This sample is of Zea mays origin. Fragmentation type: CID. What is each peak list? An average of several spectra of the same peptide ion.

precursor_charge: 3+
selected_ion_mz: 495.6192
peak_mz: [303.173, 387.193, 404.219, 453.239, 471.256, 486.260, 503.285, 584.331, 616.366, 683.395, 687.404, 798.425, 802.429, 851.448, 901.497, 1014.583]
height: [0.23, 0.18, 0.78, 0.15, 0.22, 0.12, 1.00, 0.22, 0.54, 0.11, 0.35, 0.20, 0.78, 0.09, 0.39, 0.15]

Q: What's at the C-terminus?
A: Residue: arginine (R).

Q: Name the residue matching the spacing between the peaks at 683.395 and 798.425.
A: Subtraction gives 115.030, which matches the residue mass of aspartate (D) (115.027).

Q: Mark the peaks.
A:
m/z 303.173: y(3)+ +GAR
m/z 404.219: y(4)+ +T
m/z 503.285: y(5)+ +V
m/z 616.366: y(6)+ +L
m/z 687.404: y(7)+ +A
m/z 802.429: y(8)+ +D
m/z 901.497: y(9)+ +V
m/z 1014.583: y(10)+ +L
m/z 584.331: b(7)+
m/z 683.395: b(8)+ +V
m/z 798.425: b(9)+ +D
m/z 387.193: y(4)-NH3+
m/z 486.260: y(5)-NH3+
m/z 453.239: b(6)-H2O+
m/z 851.448: b(10)-H2O+

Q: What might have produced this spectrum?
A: SAGLAALVDALVTGAR (prob. 0.99)

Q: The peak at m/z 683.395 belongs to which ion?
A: That peak, m/z 683.395, is b(8)+: the first 8 residues (SAGLAALV), charge 1+.